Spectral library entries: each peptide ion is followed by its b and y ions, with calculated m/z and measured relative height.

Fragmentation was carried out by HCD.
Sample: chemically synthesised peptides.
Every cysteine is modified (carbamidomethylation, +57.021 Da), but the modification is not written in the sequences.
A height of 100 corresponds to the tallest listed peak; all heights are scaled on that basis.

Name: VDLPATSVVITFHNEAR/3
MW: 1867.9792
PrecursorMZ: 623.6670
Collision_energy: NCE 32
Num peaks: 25
175.119 7 y(1)
215.103 66 b(2)
246.156 19 y(2)
313.654 8 y(5)++
328.187 13 b(3)
437.712 11 y(7)++
489.242 18 y(4)
494.254 9 y(8)++
543.788 24 y(9)++
593.322 9 y(10)++
626.300 32 y(5)
636.838 21 y(11)++
687.362 53 y(12)++
722.881 33 y(13)++
771.407 100 y(14)++
773.369 36 y(6)
827.949 11 y(15)++
874.417 83 y(7)
885.463 3 y(16)++
987.501 82 y(8)
1086.569 74 y(9)
1185.637 14 y(10)
1272.670 16 y(11)
1373.717 10 y(12)
1444.754 3 y(13)

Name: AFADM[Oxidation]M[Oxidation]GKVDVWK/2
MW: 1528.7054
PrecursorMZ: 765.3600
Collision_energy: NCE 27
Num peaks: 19
147.113 51 y(1)
219.113 49 b(2)
333.192 97 y(2)
405.177 14 b(4)
432.261 59 y(3)
547.287 34 y(4)
549.733 12 b(10)++
552.212 9 b(5)
563.275 63 y(9)++
620.789 47 y(10)++
646.356 28 y(5)
656.307 100 y(11)++
729.841 22 y(12)++
831.472 33 y(7)
978.508 21 y(8)
1098.459 44 b(10)
1197.528 41 b(11)
1240.570 11 y(10)
1383.607 20 b(12)

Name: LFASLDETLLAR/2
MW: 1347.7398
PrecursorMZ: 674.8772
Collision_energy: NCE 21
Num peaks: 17
175.119 11 y(1)
246.156 16 y(2)
261.160 100 b(2)
332.197 48 b(3)
359.240 12 y(3)
419.229 18 b(4)
472.324 8 y(4)
532.313 13 b(5)
544.801 24 y(10)++
573.372 9 y(5)
618.335 35 y(11)++
702.414 18 y(6)
776.383 12 b(7)
817.441 70 y(7)
930.525 22 y(8)
1017.557 37 y(9)
1088.595 73 y(10)

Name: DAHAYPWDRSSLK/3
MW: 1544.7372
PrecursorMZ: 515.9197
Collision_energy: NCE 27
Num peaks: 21
147.113 40 y(1)
187.071 4 b(2)
260.197 4 y(2)
295.685 10 y(5)++
324.130 47 b(3)
395.167 20 b(4)
434.261 5 y(4)
494.764 67 y(8)++
558.231 19 b(5)
576.296 45 y(9)++
590.362 3 y(5)
611.814 100 y(10)++
643.781 38 b(11)++
655.283 4 b(6)
680.344 31 y(11)++
700.323 30 b(12)++
705.389 5 y(6)
715.862 3 y(12)++
891.468 3 y(7)
988.521 10 y(8)
1286.555 3 b(11)

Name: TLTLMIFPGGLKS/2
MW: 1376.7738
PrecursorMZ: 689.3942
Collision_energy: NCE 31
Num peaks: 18
215.139 73 b(2)
234.145 12 y(2)
316.187 38 b(3)
347.229 1 y(3)
404.250 3 y(4)
429.271 10 b(4)
461.272 4 y(5)
475.262 2 y(9)++
558.325 100 y(6)
560.311 9 b(5)
582.328 1 y(11)++
673.395 2 b(6)
705.393 72 y(7)
818.477 56 y(8)
820.464 1 b(7)
949.518 72 y(9)
1062.602 27 y(10)
1163.649 43 y(11)

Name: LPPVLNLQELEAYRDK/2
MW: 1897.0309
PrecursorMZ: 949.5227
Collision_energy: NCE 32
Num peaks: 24
147.113 1 y(1)
211.144 15 b(2)
308.197 6 b(3)
407.265 16 b(4)
418.241 3 y(3)
520.349 6 b(5)
581.304 3 y(4)
634.392 5 b(6)
652.341 7 y(5)
746.394 2 y(12)++
747.476 2 b(7)
781.384 5 y(6)
795.928 2 y(13)++
844.454 14 y(14)++
892.981 100 y(15)++
894.468 9 y(7)
1004.578 2 b(9)
1023.511 8 y(8)
1151.569 13 y(9)
1264.653 11 y(10)
1378.696 20 y(11)
1491.780 16 y(12)
1590.849 5 y(13)
1687.901 42 y(14)

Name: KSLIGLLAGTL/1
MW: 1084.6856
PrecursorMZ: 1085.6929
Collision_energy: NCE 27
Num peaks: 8
442.302 19 b(4)
612.408 63 b(6)
644.398 14 y(7)
725.492 88 b(7)
757.482 12 y(8)
796.529 100 b(8)
853.551 31 b(9)
954.598 58 b(10)

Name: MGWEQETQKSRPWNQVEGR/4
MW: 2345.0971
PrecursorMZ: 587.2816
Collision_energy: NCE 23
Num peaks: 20
175.119 1 y(1)
189.069 7 b(2)
232.140 2 y(2)
361.183 2 y(3)
375.149 3 b(3)
460.251 1 y(4)
504.191 1 b(4)
529.278 3 y(13)+++
572.292 4 y(14)+++
588.310 1 y(5)
614.813 1 y(10)++
614.978 10 y(15)+++
629.625 1 b(15)+++
657.993 26 y(16)+++
678.860 2 y(11)++
720.019 36 y(17)+++
739.026 100 y(18)+++
793.413 1 y(13)++
857.935 1 y(14)++
921.964 1 y(15)++

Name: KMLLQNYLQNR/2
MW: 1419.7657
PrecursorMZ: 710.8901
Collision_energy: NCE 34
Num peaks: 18
175.119 37 y(1)
260.143 22 b(2)
289.162 17 y(2)
373.227 34 b(3)
417.220 27 y(3)
468.238 1 y(7)++
486.311 17 b(4)
530.305 28 y(4)
614.369 7 b(5)
693.368 39 y(5)
728.412 4 b(6)
807.411 72 y(6)
891.476 3 b(7)
935.469 100 y(7)
1004.560 3 b(8)
1048.553 81 y(8)
1161.637 75 y(9)
1292.678 38 y(10)

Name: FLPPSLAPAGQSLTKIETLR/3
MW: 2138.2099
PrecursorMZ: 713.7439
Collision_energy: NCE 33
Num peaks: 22
175.119 9 y(1)
261.160 19 b(2)
288.203 6 y(2)
380.240 8 y(6)++
389.251 10 y(3)
430.764 11 y(7)++
487.306 6 y(8)++
518.293 23 y(4)
623.362 16 y(11)++
631.377 34 y(5)
658.880 6 y(12)++
707.407 100 y(13)++
742.925 41 y(14)++
759.472 21 y(6)
799.467 15 y(15)++
842.983 22 y(16)++
860.520 31 y(7)
891.510 48 y(17)++
940.036 52 y(18)++
973.604 8 y(8)
1060.636 12 y(9)
1413.806 19 y(13)

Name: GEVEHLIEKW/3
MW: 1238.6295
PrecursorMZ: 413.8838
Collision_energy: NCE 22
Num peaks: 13
187.071 21 b(2)
205.097 16 y(1)
286.140 1 b(3)
333.192 2 y(2)
413.235 21 y(6)++
462.235 6 y(3)
477.756 19 y(7)++
518.277 3 b(9)++
527.290 100 y(8)++
575.319 5 y(4)
591.811 2 y(9)++
688.403 4 y(5)
825.462 3 y(6)

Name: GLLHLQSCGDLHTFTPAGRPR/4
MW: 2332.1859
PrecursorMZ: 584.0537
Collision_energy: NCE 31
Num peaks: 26
171.113 41 b(2)
175.119 25 y(1)
284.197 5 b(3)
327.196 9 y(6)++
380.540 31 y(10)+++
418.235 46 y(11)+++
421.256 26 b(4)
451.254 29 y(8)++
501.778 100 y(9)++
527.261 15 b(14)+++
534.340 14 b(5)
541.258 7 b(10)++
557.939 14 y(15)+++
570.307 50 y(10)++
626.849 20 y(11)++
638.320 18 y(17)+++
653.384 8 y(6)
666.330 15 b(12)++
684.006 33 y(18)+++
712.873 16 y(13)++
759.395 9 y(20)+++
792.889 12 y(14)++
836.405 31 y(15)++
900.434 12 y(16)++
1081.510 15 b(10)
1194.594 10 b(11)

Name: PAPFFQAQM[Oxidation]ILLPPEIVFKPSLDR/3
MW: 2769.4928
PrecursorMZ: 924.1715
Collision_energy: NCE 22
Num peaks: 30
169.097 6 b(2)
175.119 4 y(1)
413.218 4 b(4)
431.743 2 y(7)++
481.277 2 y(8)++
537.819 2 y(9)++
560.287 10 b(5)
587.315 10 y(5)
650.867 1 y(11)++
688.345 8 b(6)
699.393 100 y(12)++
715.410 3 y(6)
755.935 9 y(13)++
759.382 5 b(7)
812.477 6 y(14)++
862.478 6 y(7)
887.441 3 b(8)
942.537 4 y(16)++
961.547 4 y(8)
1006.566 2 y(17)++
1034.476 4 b(9)
1042.085 4 y(18)++
1106.114 4 y(19)++
1147.560 6 b(10)
1179.648 3 y(20)++
1260.645 9 b(11)
1300.726 6 y(11)
1301.709 7 y(22)++
1373.729 22 b(12)
1397.779 20 y(12)

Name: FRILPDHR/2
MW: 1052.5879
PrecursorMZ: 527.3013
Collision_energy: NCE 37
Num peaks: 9
175.119 49 y(1)
304.177 8 b(2)
312.178 100 y(2)
524.258 6 y(4)
530.345 4 b(4)
637.342 4 y(5)
742.425 76 b(6)
750.426 5 y(6)
879.484 4 b(7)